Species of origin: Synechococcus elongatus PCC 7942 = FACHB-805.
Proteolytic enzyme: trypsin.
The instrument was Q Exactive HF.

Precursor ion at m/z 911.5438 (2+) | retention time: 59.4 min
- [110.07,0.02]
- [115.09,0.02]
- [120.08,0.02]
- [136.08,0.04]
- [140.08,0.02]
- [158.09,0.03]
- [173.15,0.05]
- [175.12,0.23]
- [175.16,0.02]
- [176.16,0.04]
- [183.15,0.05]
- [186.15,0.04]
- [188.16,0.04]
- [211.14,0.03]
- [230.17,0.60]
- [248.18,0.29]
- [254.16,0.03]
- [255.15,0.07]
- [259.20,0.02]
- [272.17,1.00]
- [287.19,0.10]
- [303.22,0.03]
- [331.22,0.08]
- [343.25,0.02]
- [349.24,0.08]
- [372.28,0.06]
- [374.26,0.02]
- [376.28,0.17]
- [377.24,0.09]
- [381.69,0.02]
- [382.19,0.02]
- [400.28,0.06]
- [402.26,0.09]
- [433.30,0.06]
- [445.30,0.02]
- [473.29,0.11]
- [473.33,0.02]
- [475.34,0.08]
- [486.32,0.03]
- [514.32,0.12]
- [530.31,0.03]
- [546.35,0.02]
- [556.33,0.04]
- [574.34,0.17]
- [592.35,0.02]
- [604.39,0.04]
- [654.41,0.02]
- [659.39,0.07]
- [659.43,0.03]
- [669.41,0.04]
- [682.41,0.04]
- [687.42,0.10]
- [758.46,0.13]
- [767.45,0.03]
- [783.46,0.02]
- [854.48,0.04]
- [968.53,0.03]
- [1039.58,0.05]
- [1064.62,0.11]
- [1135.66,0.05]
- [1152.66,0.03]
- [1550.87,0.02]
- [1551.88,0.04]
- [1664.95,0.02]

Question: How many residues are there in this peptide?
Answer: Residues: 13.

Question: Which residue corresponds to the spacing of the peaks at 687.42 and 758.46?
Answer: Observed difference: 71.04. Matching residue: alanine (A). Residue mass: 71.04.

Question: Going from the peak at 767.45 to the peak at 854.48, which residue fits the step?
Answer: The peaks are 87.03 apart, matching serine (S) with residue mass 87.03.

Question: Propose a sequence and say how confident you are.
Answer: [TMT6plex]-TAATIAPISYEVK[TMT6plex] 0.99

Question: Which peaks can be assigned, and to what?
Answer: 376.28 is y1, 475.34 is y2, 604.39 is y3, 767.45 is y4, 854.48 is y5, 1064.62 is y7, 1135.66 is y8, 331.22 is b1, 402.26 is b2, 473.29 is b3, 574.34 is b4, 687.42 is b5, 758.46 is b6, 556.33 is b4-18, 669.41 is b5-18, 303.22 is a1, 374.26 is a2, 445.30 is a3, 546.35 is a4, 659.43 is a5, 136.08 is imm(Y), 230.17 is intact tag